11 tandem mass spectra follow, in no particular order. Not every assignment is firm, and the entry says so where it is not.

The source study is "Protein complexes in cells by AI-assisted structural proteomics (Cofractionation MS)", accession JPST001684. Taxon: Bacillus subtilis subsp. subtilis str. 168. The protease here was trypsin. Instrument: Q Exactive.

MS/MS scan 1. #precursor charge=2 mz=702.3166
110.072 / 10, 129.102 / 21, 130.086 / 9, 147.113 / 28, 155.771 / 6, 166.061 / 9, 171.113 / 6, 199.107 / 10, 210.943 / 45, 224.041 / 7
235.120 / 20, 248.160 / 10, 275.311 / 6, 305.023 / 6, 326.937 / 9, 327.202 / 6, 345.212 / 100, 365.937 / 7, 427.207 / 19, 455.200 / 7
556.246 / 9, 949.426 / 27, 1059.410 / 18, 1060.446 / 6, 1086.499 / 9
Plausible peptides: no reliable match

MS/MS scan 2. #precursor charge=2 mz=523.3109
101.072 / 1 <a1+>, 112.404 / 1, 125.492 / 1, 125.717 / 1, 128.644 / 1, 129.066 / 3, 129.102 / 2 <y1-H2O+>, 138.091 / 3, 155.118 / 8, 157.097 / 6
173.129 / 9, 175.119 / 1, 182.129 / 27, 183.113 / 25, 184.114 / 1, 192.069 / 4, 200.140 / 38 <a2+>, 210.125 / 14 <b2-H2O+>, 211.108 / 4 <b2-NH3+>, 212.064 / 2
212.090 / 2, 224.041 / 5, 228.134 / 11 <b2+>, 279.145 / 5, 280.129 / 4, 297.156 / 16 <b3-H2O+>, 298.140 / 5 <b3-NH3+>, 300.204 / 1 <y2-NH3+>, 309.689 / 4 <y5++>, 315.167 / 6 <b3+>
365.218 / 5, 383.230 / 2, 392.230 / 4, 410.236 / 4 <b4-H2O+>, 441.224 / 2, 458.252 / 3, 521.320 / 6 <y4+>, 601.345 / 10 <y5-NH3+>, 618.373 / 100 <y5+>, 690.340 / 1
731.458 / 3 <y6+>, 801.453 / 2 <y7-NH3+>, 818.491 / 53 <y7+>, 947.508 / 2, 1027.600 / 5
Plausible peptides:
  QVSIPGFR(me)K (90%)
Mods: methylation on R8; Monoisotopic mass: 1044.6080 Da; Organism: Bacillus subtilis; Order taken from the database: Q1-V2, G6-K9

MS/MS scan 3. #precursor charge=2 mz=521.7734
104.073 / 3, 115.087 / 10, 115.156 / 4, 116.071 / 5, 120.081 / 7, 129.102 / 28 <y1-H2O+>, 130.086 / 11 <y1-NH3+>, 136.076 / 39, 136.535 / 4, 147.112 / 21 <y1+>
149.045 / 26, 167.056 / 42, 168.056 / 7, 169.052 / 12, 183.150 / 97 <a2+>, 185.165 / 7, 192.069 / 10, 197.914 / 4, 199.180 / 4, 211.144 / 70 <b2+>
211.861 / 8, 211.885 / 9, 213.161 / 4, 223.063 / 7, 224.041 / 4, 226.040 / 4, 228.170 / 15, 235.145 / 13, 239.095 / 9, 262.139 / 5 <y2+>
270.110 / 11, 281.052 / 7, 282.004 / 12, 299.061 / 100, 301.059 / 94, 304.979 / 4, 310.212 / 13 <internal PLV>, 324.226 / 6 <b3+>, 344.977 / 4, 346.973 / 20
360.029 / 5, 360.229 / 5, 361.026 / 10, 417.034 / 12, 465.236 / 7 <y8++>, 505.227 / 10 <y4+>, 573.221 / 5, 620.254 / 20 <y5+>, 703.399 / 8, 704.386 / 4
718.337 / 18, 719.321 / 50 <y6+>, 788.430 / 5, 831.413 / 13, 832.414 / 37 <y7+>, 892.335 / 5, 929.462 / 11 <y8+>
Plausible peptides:
  LPLVDDQN(deam)K (95%)
Mods: deamidation on N8; Monoisotopic mass: 1041.5342 Da; Organism: Bacillus subtilis; Order taken from the database: D6-Q7

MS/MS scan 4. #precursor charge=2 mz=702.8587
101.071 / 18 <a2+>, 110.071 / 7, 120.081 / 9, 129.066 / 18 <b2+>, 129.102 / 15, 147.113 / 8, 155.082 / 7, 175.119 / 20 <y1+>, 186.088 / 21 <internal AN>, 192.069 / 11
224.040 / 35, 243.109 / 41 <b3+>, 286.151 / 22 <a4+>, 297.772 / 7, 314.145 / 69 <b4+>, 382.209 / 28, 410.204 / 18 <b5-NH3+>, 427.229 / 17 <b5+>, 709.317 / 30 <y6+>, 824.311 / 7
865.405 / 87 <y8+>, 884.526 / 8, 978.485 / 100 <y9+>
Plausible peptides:
  GANAILGVSMAC[+71.0371]AR (90%)
Organism: Bacillus subtilis

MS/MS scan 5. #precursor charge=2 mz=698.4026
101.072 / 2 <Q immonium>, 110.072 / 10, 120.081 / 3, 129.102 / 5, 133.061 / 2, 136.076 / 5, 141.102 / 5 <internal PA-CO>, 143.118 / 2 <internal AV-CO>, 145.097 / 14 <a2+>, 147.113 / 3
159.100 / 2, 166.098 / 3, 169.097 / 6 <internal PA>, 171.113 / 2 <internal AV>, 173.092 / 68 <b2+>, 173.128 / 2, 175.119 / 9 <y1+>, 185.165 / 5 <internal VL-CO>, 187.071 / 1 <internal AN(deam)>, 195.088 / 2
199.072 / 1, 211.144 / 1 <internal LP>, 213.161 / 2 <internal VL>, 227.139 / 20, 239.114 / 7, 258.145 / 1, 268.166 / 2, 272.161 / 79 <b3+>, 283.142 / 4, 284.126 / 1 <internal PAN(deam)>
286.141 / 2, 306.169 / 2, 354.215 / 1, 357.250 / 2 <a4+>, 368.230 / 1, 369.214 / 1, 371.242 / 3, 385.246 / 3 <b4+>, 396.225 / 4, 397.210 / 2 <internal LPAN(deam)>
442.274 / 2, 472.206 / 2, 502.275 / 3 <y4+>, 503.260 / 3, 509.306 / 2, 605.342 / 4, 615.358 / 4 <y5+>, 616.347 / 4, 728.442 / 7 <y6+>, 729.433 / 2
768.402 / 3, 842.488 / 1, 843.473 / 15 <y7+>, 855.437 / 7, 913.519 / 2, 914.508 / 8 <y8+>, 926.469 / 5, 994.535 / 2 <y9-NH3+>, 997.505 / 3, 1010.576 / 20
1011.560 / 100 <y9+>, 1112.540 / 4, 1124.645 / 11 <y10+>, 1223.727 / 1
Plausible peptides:
  TAVLPAN(deam)LIQAQR (95%)
Mods: deamidation on N7; Monoisotopic mass: 1394.7882 Da; Organism: Bacillus subtilis; Order taken from the database: T1-A2, Q10-Q12

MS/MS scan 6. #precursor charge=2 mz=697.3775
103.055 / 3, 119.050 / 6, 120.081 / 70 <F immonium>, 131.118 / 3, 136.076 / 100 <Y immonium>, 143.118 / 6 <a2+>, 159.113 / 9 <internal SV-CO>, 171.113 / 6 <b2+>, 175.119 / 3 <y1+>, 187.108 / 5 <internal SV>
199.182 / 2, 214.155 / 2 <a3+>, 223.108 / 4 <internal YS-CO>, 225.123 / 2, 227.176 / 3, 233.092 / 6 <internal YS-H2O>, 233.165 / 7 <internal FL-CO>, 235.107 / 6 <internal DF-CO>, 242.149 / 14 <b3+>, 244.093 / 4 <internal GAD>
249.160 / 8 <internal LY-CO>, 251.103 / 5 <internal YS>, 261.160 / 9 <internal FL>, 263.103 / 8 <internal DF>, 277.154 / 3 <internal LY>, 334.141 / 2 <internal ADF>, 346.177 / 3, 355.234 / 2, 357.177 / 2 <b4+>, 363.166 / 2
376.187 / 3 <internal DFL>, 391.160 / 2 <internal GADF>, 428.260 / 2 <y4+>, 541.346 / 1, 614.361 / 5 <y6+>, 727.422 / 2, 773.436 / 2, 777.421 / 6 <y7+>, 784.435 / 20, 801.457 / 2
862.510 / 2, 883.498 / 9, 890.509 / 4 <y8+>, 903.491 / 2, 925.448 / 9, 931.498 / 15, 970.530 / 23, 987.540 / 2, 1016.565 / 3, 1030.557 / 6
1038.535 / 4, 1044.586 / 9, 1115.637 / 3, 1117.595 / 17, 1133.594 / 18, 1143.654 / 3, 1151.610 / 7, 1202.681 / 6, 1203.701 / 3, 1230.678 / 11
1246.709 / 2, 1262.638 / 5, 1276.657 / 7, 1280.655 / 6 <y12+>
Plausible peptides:
  IGADFLYSVGT(-h2o)LR (65%)
  IGADFLYS(-h2o)VGTLR (5%)

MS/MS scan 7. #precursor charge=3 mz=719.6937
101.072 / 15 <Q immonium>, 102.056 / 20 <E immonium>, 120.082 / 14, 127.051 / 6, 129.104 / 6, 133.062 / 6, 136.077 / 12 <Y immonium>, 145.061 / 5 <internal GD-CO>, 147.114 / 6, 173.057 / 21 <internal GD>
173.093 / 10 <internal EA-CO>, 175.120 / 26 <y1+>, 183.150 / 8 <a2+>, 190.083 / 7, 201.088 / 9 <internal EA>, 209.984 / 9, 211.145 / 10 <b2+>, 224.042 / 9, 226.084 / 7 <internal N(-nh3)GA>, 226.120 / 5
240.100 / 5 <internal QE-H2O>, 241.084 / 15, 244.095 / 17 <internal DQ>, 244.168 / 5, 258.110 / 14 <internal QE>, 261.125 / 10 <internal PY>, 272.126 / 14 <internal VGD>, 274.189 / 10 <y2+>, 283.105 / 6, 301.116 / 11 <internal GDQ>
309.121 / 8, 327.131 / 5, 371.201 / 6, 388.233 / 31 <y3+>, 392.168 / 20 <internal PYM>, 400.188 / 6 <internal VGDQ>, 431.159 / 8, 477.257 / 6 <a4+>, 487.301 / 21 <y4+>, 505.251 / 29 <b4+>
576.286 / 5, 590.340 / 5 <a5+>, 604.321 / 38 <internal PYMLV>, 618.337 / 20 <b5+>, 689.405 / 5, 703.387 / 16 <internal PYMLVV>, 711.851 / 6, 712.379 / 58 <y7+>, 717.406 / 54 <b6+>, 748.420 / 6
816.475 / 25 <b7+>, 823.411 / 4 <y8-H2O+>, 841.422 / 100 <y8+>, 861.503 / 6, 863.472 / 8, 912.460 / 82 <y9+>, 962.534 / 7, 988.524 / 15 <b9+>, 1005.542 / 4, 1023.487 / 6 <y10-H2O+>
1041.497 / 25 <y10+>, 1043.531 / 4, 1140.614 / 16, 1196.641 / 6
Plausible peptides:
  IPYMLVVGDQEAEN(-nh3)GAVNVR (70%)

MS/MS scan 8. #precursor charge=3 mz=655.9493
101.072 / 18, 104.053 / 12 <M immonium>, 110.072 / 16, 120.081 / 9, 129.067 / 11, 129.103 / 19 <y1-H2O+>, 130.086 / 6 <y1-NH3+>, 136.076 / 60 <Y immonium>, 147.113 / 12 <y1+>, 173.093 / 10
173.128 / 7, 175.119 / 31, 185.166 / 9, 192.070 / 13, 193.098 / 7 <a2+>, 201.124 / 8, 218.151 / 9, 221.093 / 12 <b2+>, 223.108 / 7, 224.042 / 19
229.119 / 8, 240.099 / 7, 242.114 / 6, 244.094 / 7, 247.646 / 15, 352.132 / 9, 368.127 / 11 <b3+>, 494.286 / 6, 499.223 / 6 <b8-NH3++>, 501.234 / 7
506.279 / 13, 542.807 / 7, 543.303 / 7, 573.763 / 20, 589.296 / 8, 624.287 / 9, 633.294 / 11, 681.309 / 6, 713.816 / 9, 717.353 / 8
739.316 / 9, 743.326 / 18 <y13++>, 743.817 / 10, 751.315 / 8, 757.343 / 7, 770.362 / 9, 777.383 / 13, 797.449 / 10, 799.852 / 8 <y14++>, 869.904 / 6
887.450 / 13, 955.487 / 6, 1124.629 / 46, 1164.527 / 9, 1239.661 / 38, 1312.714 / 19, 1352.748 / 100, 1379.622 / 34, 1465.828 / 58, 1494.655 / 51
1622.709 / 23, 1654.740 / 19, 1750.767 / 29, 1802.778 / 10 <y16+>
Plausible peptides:
  YGM(ox)IYVDRDNEGN(deam)GSMK (50%)
  YGM(ox)IYVDRDN(deam)EGNGSMK (10%)

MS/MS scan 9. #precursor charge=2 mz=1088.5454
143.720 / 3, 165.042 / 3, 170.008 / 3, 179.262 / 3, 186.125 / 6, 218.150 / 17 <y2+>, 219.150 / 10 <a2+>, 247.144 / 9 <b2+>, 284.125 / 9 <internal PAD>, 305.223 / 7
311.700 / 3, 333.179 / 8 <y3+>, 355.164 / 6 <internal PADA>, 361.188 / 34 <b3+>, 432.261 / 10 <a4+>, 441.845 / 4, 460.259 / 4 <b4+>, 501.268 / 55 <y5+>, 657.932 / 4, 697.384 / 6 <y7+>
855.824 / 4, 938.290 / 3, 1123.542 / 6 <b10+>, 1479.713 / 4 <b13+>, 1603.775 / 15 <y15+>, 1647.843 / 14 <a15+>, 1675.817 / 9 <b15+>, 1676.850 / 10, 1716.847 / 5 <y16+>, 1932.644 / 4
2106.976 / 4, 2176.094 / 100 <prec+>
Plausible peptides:
  VFNVLGENIDLNEPVPADAK, carrying a sodium ion in place of a proton (+21.982 Da) at an undetermined site (40%)

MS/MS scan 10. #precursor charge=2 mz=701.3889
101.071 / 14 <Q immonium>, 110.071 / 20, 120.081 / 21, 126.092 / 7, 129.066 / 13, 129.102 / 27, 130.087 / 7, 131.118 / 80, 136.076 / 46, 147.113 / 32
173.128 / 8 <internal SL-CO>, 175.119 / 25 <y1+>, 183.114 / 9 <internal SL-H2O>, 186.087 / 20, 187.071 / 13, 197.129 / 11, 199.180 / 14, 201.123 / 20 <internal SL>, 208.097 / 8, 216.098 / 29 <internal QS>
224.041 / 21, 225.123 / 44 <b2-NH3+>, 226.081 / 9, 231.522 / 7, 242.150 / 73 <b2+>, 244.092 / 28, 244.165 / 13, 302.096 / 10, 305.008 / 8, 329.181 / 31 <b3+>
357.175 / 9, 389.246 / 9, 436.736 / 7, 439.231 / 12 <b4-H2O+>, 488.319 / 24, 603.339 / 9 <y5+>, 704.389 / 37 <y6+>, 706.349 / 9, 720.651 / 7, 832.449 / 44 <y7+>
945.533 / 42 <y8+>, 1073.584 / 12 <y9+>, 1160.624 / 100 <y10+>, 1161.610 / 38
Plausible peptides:
  LQSQLQTD(me)VSLR (25%)
  LQSQLQTDVSLR(me) (20%)

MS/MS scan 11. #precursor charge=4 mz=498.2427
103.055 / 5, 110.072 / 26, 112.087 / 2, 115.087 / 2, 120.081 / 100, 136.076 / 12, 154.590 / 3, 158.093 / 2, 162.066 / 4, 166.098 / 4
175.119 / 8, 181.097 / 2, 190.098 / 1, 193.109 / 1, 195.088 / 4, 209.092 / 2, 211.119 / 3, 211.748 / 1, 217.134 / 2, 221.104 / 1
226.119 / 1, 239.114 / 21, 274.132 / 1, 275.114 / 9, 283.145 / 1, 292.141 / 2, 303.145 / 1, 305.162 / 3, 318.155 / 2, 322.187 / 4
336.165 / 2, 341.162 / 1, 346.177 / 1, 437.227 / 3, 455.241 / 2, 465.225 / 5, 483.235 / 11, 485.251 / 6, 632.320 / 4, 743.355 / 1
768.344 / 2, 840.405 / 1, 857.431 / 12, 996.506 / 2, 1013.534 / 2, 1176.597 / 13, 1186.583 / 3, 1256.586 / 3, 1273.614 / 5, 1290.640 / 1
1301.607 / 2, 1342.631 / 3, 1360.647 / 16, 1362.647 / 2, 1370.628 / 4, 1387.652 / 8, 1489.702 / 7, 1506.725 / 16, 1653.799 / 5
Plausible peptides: not identified